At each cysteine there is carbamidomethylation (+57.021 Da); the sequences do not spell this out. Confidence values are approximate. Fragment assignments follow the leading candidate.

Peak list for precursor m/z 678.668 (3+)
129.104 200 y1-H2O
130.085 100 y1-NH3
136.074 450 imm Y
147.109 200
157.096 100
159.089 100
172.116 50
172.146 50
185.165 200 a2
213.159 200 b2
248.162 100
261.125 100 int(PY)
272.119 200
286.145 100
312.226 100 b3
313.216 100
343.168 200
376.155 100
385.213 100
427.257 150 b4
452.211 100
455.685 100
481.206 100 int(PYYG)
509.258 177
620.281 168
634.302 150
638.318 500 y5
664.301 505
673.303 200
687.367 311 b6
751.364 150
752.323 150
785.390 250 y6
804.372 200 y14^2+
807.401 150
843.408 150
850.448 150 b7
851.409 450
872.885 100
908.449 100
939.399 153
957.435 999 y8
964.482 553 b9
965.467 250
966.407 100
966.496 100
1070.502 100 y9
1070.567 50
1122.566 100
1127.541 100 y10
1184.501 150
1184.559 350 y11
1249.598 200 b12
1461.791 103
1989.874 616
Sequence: IVVDPYYGGIDGFETNFK (99%)
Mods: none
Formula: C96H136N20O29
Monoisotopic mass: 2032.9782 Da
Explained intensity: 48%
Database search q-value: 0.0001
Precursor neutral mass: 2032.982 Da

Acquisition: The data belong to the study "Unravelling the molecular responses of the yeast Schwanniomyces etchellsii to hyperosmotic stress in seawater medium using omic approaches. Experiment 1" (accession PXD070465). Conditions of this sample: organism: Schwanniomyces etchellsii; strain: CECT 11406; material: yeast cells. The sample was digested using trypsin. Recorded on TripleTOF 6600+.